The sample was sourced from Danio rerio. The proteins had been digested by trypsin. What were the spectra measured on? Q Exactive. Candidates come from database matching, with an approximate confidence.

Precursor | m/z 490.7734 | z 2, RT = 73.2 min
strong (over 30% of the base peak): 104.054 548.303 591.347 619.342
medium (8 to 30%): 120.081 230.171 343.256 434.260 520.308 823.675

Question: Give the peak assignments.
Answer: 434.260 b2 +[+229.1629]-GF, 548.303 b3 +N, 619.342 b4 +A, 520.308 a3, 591.347 a4, 104.054 Imm-M, 120.081 Imm-F, 230.171 whole tag

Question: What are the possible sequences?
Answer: [+229.1629]-GFNAVML
Estimated confidence: 0.85

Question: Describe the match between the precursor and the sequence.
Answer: m/z (calc) = 490.7755; error = -4.2 ppm.

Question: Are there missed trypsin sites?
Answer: None were missed.

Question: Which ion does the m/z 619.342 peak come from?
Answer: m/z 619.342: b4, the first 4 residues (GFNA), charge 1+.

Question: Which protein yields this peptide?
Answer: Mitochondrial carnitine/acylcarnitine carrier protein (slc25a20, Q6P5K6), residues 267 to 273.